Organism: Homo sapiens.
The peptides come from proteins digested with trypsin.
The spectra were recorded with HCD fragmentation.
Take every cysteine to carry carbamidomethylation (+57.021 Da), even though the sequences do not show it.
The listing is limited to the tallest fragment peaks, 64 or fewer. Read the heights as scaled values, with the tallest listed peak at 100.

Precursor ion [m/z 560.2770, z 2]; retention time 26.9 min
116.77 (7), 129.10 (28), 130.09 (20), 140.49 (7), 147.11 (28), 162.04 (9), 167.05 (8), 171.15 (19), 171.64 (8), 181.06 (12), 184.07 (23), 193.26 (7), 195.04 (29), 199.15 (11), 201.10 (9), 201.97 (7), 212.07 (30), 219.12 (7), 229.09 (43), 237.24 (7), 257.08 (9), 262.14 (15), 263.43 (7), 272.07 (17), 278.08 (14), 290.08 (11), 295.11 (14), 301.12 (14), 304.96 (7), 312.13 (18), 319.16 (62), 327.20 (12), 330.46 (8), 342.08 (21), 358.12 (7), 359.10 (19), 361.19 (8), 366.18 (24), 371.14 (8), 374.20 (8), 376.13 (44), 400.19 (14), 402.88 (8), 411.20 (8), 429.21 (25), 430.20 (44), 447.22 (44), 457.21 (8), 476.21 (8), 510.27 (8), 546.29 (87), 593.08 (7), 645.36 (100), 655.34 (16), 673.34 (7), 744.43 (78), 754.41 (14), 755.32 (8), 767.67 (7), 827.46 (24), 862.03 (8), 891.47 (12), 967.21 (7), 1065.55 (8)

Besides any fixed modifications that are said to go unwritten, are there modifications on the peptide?
Yes, the following: oxidation on M3.

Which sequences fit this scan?
NNM[Oxidation]VVVQGDK [confident]

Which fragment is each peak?
147.11 -> y1; 262.14 -> y2; 319.16 -> y3; 447.22 -> y4; 546.29 -> y5; 645.36 -> y6; 744.43 -> y7; 891.47 -> y8; 229.09 -> b2; 376.13 -> b3; 673.34 -> b6; 129.10 -> y1-H2O; 130.09 -> y1-NH3; 429.21 -> y4-H2O; 430.20 -> y4-NH3; 827.46 -> y8-CH4SO; 212.07 -> b2-NH3; 312.13 -> b3-CH4SO; 358.12 -> b3-H2O; 359.10 -> b3-NH3; 411.20 -> b4-CH4SO; 510.27 -> b5-CH4SO; 201.10 -> a2; 171.15 -> internal VV-CO; 199.15 -> internal VV; 301.12 -> internal QGD; 327.20 -> internal VVQ; 400.19 -> internal VQGD

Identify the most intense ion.
m/z 645.36, ion y6, the last 6 residues (VVQGDK), charge 1+.

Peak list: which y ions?
y1, y2, y3, y4, y5, y6, y7 and y8.

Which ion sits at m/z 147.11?
At m/z 147.11 the ion is y1, which denotes the last residue (K), charge 1+.